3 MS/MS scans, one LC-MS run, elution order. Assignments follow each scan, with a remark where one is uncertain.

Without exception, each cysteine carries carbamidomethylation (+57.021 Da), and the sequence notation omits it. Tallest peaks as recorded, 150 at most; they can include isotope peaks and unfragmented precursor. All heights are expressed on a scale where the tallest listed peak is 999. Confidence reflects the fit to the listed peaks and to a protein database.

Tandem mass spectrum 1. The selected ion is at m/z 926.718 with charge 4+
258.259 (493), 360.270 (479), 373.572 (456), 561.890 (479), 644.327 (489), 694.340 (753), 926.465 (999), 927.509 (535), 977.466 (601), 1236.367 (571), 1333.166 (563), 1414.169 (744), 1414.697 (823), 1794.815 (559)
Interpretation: LVFSSTAAVYGEPAKQPIEERDPLQPAN[Deamidated]PYGETK [0.55]
Precursor neutral mass: 3702.843 Da
Identified fragments: y6 = 694.340, y9 = 977.466, y24++ = 1333.166, y25++ = 1414.697

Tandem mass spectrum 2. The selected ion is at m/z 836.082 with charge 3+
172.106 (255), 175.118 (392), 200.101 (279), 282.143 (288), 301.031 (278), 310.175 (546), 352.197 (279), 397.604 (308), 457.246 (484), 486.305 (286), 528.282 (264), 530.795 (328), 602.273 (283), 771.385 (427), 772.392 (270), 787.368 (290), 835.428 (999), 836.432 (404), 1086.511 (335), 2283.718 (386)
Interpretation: QAVALKPDNGYYVDSLGWAFYK picked at isotope +1 [0.75]; or QAVALKPDN[Deamidated]GYYVDSLGWAFYK [0.15]
A deamidated peptide is hard to tell from a heavier isotope of the unmodified one.
Protein's organism: Nitrospira moscoviensis | Precursor neutral mass: 2505.224 Da (M+1 peak)
Identified fragments, assuming the first: y2 = 310.175, y3 = 457.246, y4 = 528.282, y6 = 771.385, y9 = 1086.511, b2 = 200.101, b3-NH3 = 282.143, b4-H2O = 352.197, a2 = 172.106, y6 isotope = 772.392

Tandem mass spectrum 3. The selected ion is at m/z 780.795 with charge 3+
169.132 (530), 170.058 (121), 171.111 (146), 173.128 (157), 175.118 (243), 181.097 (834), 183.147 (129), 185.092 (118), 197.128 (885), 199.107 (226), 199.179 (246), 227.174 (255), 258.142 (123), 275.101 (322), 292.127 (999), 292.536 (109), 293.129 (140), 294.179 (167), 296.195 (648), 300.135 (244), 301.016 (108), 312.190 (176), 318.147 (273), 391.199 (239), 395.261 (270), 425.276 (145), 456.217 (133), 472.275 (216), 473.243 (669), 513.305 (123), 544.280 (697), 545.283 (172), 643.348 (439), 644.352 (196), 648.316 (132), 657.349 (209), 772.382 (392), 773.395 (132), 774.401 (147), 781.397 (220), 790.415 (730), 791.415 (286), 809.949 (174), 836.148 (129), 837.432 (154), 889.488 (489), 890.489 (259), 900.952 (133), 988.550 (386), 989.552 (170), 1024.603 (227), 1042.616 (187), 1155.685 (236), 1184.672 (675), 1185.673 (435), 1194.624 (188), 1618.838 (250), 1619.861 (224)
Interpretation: LIIKDITSASIPVVVFVAPSGGR picked at isotope +1 [0.90]
Modified residues: none | Elemental formula: C108H183N27O30 | Backbone bonds with an ion: 10 of 22 | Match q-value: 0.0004 | Protein's organism: Nitrospira moscoviensis | Precursor neutral mass: 2339.363 Da (M+1 peak)
Identified fragments: y1 = 175.118, y5 = 473.243, y6 = 544.280, y7 = 643.348, y8 = 790.415, y9 = 889.488, y10 = 988.550, y12 = 1184.672, b2 = 227.174, b10 = 1042.616, b11 = 1155.685, y5-NH3 = 456.217, y8-NH3 = 773.395, b10-H2O = 1024.603, a2 = 199.179, int(PVV) = 296.195, int(PVVV) = 395.261, y6 isotope = 545.283, y7 isotope = 644.352, y8-NH3 isotope = 774.401, y8 isotope = 791.415, y9 isotope = 890.489, y10 isotope = 989.552, y12 isotope = 1185.673

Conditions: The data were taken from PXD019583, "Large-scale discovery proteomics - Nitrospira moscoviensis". Species sampled: Nitrospira moscoviensis. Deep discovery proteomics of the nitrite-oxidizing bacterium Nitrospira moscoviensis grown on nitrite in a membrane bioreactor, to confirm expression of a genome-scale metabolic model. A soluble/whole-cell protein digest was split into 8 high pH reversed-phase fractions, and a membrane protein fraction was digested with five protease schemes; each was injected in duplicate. The sample: run type: fraction series; strain: M-1; genome: NZ_CP011801.1; material: cells; medium: NOB mineral salts medium with nitrite; setting: membrane bioreactor, steady state; extract: soluble protein fraction, high pH reversed-phase fractionated; fraction: high pH fraction 8. Proteins were subjected to digestion with trypsin. Data acquired on Q Exactive.